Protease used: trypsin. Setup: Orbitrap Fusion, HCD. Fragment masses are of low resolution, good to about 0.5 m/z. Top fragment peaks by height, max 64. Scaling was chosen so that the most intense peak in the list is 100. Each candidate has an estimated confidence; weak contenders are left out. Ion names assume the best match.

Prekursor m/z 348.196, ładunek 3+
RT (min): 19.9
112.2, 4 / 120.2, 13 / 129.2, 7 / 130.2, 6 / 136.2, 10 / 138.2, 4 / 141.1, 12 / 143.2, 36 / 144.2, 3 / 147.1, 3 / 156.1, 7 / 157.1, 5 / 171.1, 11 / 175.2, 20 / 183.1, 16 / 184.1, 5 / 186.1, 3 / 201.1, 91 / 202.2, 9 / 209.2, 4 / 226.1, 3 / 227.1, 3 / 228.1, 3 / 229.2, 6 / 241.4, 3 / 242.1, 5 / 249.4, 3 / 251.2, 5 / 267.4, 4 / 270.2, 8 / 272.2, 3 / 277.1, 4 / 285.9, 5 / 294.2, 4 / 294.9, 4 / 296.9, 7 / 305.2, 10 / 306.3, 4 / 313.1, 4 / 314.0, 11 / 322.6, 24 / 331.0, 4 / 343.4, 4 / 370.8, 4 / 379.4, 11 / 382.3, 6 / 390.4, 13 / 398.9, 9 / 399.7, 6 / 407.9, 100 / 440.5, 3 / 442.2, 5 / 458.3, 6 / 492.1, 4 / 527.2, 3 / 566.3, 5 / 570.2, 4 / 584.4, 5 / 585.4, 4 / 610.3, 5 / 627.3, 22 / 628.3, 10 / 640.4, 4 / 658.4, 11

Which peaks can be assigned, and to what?
175.2: y1, 322.6: y5++, 379.4: y6++, 407.9: y7++, 229.2: b2, 584.4: b6, 201.1: a2

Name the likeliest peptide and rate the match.
1) DLGLGQQRR: confident, 99%

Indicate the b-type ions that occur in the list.
b2 and b6.

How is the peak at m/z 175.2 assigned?
m/z 175.2 = y1; the last residue (R), charge 1+.

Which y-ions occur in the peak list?
y1, y5, y6 and y7.